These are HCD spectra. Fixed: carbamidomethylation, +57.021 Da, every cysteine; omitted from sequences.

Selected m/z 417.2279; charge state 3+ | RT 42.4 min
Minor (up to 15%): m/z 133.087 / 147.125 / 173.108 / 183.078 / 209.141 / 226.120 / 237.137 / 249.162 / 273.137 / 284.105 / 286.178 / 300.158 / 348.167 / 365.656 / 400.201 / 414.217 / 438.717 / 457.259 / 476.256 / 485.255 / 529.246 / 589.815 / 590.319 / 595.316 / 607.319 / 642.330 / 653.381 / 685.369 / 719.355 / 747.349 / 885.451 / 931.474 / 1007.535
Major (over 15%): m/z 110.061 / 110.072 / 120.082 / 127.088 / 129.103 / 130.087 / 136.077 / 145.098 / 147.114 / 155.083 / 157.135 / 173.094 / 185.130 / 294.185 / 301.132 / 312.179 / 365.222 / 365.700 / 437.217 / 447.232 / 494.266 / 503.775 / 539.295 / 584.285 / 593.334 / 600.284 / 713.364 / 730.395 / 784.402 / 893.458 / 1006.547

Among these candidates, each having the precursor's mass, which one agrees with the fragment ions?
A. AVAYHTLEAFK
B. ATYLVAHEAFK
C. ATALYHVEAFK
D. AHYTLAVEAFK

Answer: C
b and y ions matched to peaks: 6 for A, 8 for B, 15 for C and 7 for D.

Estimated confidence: 0.99
Explained peaks:
  110.072 H immonium
  120.082 F immonium
  129.103 y1-H2O
  130.087 y1-NH3
  136.077 Y immonium
  145.098 a2
  147.114 y1
  155.083 b2-H2O
  157.135 AL-CO internal
  173.094 b2
  185.130 AL internal
  209.141 HV-CO internal
  226.120 b3-H2O
  237.137 HV internal
  273.137 YH-CO internal
  286.178 TAL internal
  294.185 y2
  300.158 VEA internal
  301.132 YH internal
  365.222 y3
  365.700 y6++
  400.201 YHV internal
  414.217 LYH internal
  437.217 HVEA internal
  438.717 y7-NH3++
  447.232 y7++
  476.256 y4-H2O
  485.255 ALYH internal
  494.266 y4
  503.775 y8++
  529.246 YHVE internal
  539.295 y9++
  589.815 y10++
  590.319 y10++ iso1
  593.334 y5
  713.364 y6-NH3
  730.395 y6
  885.451 b8
  893.458 y7
  1006.547 y8